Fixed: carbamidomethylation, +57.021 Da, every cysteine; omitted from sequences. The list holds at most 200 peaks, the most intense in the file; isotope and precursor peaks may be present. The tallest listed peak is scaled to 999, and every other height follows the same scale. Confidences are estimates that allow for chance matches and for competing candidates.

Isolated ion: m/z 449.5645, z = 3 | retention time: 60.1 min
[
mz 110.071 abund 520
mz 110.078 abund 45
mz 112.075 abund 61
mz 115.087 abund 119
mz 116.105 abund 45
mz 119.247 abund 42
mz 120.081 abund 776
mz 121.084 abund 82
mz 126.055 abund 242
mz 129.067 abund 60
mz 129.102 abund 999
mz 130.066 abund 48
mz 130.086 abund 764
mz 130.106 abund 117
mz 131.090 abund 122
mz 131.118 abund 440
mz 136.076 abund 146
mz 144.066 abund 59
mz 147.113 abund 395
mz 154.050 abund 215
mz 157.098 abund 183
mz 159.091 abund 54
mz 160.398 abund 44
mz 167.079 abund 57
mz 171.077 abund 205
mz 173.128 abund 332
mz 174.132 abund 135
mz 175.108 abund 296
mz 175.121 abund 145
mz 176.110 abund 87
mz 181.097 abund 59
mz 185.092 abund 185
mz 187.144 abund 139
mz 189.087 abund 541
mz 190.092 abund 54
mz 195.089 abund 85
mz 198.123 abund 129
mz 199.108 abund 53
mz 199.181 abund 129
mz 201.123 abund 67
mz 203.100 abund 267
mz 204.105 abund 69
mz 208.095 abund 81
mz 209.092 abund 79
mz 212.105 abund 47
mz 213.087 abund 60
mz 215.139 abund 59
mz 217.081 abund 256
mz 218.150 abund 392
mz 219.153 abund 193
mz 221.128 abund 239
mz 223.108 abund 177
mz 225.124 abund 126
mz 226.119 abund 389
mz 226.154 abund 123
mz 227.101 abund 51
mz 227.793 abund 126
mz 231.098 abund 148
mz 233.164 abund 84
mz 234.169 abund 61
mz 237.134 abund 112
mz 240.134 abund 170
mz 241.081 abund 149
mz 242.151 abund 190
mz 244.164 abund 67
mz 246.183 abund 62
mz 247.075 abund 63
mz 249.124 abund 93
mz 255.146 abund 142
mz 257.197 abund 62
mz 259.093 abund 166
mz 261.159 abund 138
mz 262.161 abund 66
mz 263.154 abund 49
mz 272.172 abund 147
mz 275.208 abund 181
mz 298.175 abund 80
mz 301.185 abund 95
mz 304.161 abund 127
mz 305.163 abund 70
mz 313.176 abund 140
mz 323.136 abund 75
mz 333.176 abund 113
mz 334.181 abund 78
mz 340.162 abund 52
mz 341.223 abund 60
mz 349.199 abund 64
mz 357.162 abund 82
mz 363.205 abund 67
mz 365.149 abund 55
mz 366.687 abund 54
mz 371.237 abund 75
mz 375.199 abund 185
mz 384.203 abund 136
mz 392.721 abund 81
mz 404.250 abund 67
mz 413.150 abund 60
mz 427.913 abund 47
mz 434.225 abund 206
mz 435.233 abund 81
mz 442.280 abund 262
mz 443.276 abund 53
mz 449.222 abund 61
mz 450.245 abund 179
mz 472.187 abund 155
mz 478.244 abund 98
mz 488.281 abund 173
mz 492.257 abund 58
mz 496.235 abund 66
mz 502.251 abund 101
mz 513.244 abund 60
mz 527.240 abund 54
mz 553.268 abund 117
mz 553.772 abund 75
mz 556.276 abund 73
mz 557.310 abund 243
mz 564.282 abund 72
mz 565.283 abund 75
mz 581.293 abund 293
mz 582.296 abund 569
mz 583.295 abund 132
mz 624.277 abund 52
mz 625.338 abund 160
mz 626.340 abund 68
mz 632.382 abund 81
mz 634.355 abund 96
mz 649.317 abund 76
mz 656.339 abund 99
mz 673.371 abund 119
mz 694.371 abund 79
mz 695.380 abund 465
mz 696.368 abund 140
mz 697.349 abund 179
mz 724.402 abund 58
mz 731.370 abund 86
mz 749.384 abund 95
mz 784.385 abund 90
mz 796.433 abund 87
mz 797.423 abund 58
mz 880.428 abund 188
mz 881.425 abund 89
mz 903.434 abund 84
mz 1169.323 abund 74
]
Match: IQPQMDMVEKK, 90%
Mods: none
Chemical formula: C57H99N15O18S2
Calculated mass: 1345.6734 Da
Error: -1.3 ppm
Explained intensity: 20%
Backbone bonds with an ion: 7 of 10
Source protein: Ketosamine-3-kinase (Fn3krp, Q8K274)
Organism: Mus musculus
Order not shown by the fragments: I1-Q2, P3-Q4, M7-V8
Explained peaks: y1 (147.11), y2 (275.21), y3 (404.25), y5 (634.36), y6 (749.38), y6²⁺ (375.20), y7 (880.43), y9²⁺ (553.27), b2 (242.15), y1-H2O (129.10), y1-NH3 (130.09), y2-H2O (257.20), y6-H2O (731.37), y6-NH3²⁺ (366.69), y8-NH3²⁺ (496.24), b2-NH3 (225.12), y1-H2O+i (130.11), y1-NH3+i (131.09), y9²⁺+i (553.77), y7+i (881.43)

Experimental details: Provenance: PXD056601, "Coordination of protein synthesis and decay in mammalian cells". Sample species: Mus musculus. The study asks how changes in global protein synthesis rates alter protein degradation and dilution rates in mammalian cells. It combines live-cell imaging and modelling with label-free proteomics of mouse fibroblasts (NIH/3T3) and mouse embryonic stem cells (CGR8) treated with cycloheximide or DMSO vehicle. Peptides were produced with trypsin as the protease. Spectra were recorded on Orbitrap Exploris 480 using HCD fragmentation.